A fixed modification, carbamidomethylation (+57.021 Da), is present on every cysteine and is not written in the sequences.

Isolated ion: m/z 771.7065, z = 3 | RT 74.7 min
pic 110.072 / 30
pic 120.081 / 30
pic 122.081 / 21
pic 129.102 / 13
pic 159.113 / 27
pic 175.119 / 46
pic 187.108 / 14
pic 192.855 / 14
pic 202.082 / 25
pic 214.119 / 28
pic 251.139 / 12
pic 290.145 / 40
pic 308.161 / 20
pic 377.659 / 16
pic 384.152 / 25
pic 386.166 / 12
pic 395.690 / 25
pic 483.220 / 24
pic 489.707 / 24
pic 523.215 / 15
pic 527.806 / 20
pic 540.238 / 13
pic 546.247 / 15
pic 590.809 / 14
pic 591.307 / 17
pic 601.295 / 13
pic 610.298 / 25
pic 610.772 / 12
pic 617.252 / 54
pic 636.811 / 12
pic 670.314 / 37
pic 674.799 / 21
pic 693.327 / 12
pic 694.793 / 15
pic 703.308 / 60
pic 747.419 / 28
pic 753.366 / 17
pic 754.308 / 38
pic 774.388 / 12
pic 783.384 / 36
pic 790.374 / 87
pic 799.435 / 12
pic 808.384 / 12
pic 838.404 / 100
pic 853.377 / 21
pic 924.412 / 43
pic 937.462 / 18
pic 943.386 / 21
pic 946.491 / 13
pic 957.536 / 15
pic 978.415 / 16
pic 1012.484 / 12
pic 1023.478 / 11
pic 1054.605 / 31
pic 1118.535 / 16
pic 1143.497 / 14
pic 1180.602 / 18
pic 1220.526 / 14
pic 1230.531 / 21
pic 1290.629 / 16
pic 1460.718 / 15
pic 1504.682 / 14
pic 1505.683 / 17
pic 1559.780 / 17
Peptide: TTRPETIFGDTAVAVHPDDDR 99%
Formula: C98H153N29O36; Precursor mass error: -2.4 ppm; Bond coverage: 11 of 20; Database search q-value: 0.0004; Neutral mass: 2312.098 Da; Cleavage: one end was not made by the enzyme; Residues whose order the peaks leave open: T1-I7, G9-D10, P17-D19
Labelled peaks: 175.119 = y1; 290.145 = y2; 617.252 = y5; 754.308 = y6; 377.659 = y6²⁺; 853.377 = y7; 924.412 = y8; 1023.478 = y9; 799.435 = b7; 946.491 = b8; 1118.535 = b10; 610.298 = b11²⁺; 1290.629 = b12; 1460.718 = b14; 1559.780 = b15; 1012.484 = b19²⁺; 601.295 = b11-H2O²⁺; 636.811 = b12-H2O²⁺; 110.072 = imm(H); 120.081 = imm(F)

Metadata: Proteolysis was carried out with trypsin. For these spectra the fragmentation method was HCD.